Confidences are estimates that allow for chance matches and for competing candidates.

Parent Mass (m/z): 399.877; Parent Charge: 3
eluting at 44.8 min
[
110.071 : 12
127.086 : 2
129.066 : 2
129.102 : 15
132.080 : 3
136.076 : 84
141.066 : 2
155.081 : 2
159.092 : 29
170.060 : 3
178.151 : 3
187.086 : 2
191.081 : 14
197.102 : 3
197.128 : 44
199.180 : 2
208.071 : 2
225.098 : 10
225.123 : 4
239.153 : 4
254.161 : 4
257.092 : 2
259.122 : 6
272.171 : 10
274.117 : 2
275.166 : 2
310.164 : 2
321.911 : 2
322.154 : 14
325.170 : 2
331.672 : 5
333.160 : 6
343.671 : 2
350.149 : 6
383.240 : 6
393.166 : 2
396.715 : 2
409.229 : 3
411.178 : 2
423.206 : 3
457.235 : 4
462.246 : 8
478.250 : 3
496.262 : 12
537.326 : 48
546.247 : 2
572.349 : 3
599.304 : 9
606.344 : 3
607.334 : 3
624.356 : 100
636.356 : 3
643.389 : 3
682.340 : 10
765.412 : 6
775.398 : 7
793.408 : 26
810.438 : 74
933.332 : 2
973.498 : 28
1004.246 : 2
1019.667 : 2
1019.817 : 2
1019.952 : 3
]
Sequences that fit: {"(pyro)-QLYWSHPRK": "99%"}
Mods: cyclisation to pyroglutamate on the N-terminus
Formula: C57H80N16O13
Theoretical neutral mass: 1196.6091 Da
Cleavages seen: 4 of 8
Order not shown by the fragments: Q1-L2, H6-K9
Matched peaks:
[
110.071 : 12 = Imm-H
127.086 : 2 = n/a
129.066 : 2 = n/a
129.102 : 15 = y1-H2O
132.080 : 3 = n/a
136.076 : 84 = Imm-Y
141.066 : 2 = n/a
155.081 : 2 = n/a
159.092 : 29 = Imm-W
170.060 : 3 = n/a
178.151 : 3 = n/a
187.086 : 2 = n/a
191.081 : 14 = n/a
197.102 : 3 = internal SH-CO
197.128 : 44 = a2
199.180 : 2 = n/a
208.071 : 2 = n/a
225.098 : 10 = internal SH
225.123 : 4 = b2
239.153 : 4 = n/a
254.161 : 4 = internal PR
257.092 : 2 = n/a
259.122 : 6 = n/a
272.171 : 10 = n/a
274.117 : 2 = internal WS
275.166 : 2 = n/a
310.164 : 2 = n/a
321.911 : 2 = n/a
322.154 : 14 = internal YW-CO
325.170 : 2 = y7^3+
331.672 : 5 = n/a
333.160 : 6 = n/a
343.671 : 2 = n/a
350.149 : 6 = internal YW
383.240 : 6 = y3-NH3
393.166 : 2 = internal WSH-H2O
396.715 : 2 = y6-H2O^2+
409.229 : 3 = n/a
411.178 : 2 = internal WSH
423.206 : 3 = n/a
457.235 : 4 = n/a
462.246 : 8 = n/a
478.250 : 3 = y7-H2O^2+
496.262 : 12 = n/a
537.326 : 48 = y4
546.247 : 2 = n/a
572.349 : 3 = n/a
599.304 : 9 = n/a
606.344 : 3 = y5-H2O
607.334 : 3 = y5-NH3
624.356 : 100 = y5
636.356 : 3 = n/a
643.389 : 3 = n/a
682.340 : 10 = n/a
765.412 : 6 = n/a
775.398 : 7 = n/a
793.408 : 26 = y6-NH3
810.438 : 74 = y6
933.332 : 2 = n/a
973.498 : 28 = y7
1004.246 : 2 = n/a
1019.667 : 2 = n/a
1019.817 : 2 = n/a
1019.952 : 3 = n/a
]

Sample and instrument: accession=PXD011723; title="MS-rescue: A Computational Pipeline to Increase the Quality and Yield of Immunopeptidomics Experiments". The sample derives from Homo sapiens. No protease digestion was performed before the peptides were measured. Measured on Orbitrap Fusion Lumos.